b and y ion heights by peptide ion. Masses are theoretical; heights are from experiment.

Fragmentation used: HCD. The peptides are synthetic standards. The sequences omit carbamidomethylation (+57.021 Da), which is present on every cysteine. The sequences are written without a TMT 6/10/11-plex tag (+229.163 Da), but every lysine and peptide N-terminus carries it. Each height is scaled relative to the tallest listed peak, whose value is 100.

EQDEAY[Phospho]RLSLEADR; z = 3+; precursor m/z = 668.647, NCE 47
mz:175.119 ab:100 <y1>
mz:290.146 ab:5 <y2>
mz:359.213 ab:23 <b1>
mz:361.183 ab:27 <y3>
mz:480.267 ab:1 <y8²⁺>
mz:487.271 ab:13 <b2>
mz:490.226 ab:10 <y4>
mz:601.258 ab:4 <b7²⁺>
mz:602.298 ab:43 <b3>
mz:603.310 ab:18 <y5>
mz:637.300 ab:2 <y10²⁺>
mz:690.342 ab:19 <y6>
mz:701.316 ab:2 <b9²⁺>
mz:701.822 ab:2 <y11²⁺>
mz:731.341 ab:21 <b4>
mz:802.378 ab:14 <b5>
mz:803.426 ab:14 <y7>
mz:822.379 ab:2 <b11²⁺>
mz:1045.408 ab:2 <b6>

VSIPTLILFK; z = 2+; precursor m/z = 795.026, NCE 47
mz:329.239 ab:53 <b1>
mz:376.276 ab:22 <y1>
mz:416.271 ab:100 <b2>
mz:523.344 ab:20 <y2>
mz:529.355 ab:25 <b3>
mz:626.407 ab:1 <b4>
mz:636.428 ab:13 <y3>
mz:727.455 ab:8 <b5>
mz:749.512 ab:4 <y4>
mz:840.539 ab:4 <b6>
mz:862.596 ab:1 <y5>
mz:953.623 ab:1 <b7>
mz:963.644 ab:1 <y6>
mz:1060.697 ab:3 <y7>

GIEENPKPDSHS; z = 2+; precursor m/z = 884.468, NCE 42
mz:243.109 ab:31 <y2>
mz:287.192 ab:79 <b1>
mz:330.141 ab:22 <y3>
mz:400.276 ab:58 <b2>
mz:445.168 ab:6 <y4>
mz:529.318 ab:72 <b3>
mz:542.221 ab:54 <y5>
mz:613.861 ab:39 <b7²⁺>
mz:658.361 ab:78 <b4>
mz:719.901 ab:54 <b9²⁺>
mz:763.417 ab:6 <b10²⁺>
mz:772.404 ab:100 <b5>
mz:831.946 ab:3 <b11²⁺>
mz:869.457 ab:17 <b6>
mz:899.478 ab:6 <y6>
mz:996.531 ab:23 <y7>
mz:1110.574 ab:4 <y8>

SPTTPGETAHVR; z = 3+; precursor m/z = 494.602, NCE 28
mz:175.119 ab:3 <y1>
mz:206.127 ab:2 <y3²⁺>
mz:241.645 ab:1 <y4²⁺>
mz:274.187 ab:3 <y2>
mz:292.169 ab:6 <y5²⁺>
mz:317.202 ab:6 <b1>
mz:356.690 ab:2 <y6²⁺>
mz:385.201 ab:2 <y7²⁺>
mz:411.246 ab:9 <y3>
mz:433.728 ab:100 <y8²⁺>
mz:482.283 ab:11 <y4>
mz:484.251 ab:5 <y9²⁺>
mz:515.303 ab:20 <b3>
mz:583.331 ab:17 <y5>
mz:604.809 ab:2 <b10²⁺>
mz:616.350 ab:58 <b4>
mz:712.374 ab:7 <y6>
mz:769.395 ab:21 <y7>
mz:866.448 ab:24 <y8>
mz:899.467 ab:3 <b7>